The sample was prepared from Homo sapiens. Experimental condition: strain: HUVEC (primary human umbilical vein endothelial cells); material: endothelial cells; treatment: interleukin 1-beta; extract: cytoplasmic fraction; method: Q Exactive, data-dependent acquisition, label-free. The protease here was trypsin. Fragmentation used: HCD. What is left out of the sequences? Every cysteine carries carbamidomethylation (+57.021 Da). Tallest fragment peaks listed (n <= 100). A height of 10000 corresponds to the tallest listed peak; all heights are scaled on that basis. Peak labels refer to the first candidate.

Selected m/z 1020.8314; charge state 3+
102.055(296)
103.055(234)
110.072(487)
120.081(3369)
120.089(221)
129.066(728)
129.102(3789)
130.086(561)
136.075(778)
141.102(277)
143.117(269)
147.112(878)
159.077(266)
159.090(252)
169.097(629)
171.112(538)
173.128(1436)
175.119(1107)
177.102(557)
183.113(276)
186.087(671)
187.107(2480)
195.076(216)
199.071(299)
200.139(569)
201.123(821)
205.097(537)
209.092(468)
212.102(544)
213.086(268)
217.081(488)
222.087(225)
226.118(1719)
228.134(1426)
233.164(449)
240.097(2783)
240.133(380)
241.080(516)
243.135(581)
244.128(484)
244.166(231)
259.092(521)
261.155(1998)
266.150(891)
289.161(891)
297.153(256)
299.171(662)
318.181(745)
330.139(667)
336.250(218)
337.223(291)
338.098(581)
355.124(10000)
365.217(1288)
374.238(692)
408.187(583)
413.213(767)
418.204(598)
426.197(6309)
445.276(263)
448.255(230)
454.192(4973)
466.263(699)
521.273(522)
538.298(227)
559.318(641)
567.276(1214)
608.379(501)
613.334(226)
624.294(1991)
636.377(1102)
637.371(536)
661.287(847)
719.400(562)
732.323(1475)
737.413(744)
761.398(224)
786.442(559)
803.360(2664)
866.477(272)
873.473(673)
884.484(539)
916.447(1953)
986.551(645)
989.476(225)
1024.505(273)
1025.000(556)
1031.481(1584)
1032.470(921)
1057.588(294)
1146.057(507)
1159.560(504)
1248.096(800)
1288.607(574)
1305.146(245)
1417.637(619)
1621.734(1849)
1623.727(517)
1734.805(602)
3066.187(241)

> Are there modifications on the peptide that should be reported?
Yes, it carries cyclisation to pyroglutamate on the N-terminus.

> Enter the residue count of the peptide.
27 amino acid residues.

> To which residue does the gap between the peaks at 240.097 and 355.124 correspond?
The difference is 115.027, which corresponds to aspartate (D), residue mass 115.027.

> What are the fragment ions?
102.055 = imm(E); 120.081 = imm(F); 143.117 = internal LG-28; 171.112 = internal LG; 175.119 = y1; 177.102 = internal GF-28; 186.087 = internal AN; 205.097 = internal GF; 212.102 = a2; 222.087 = b2-18; 240.097 = b2; 241.080 = internal EE-18; 243.135 = internal LE; 244.128 = internal KD; 259.092 = internal EE; 289.161 = y2; 318.181 = internal LGF; 338.098 = b3-17; 355.124 = b3; 418.204 = y3; 426.197 = a4; 454.192 = b4; 567.276 = b5; 624.294 = b6; 661.287 = y5; 732.323 = y6; 803.360 = y7; 916.447 = y8; 1024.505 = y18(2+); 1025.000 = y18(2+)+i; 1031.481 = y9; 1159.560 = y10; 1288.607 = y11; 1417.637 = y12; 1621.734 = y14; 1734.805 = y15

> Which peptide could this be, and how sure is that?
{"[Gln->pyro-Glu]-QQDVLGFLEANKIGFEEKDIAANEENR": "secure, 99%"}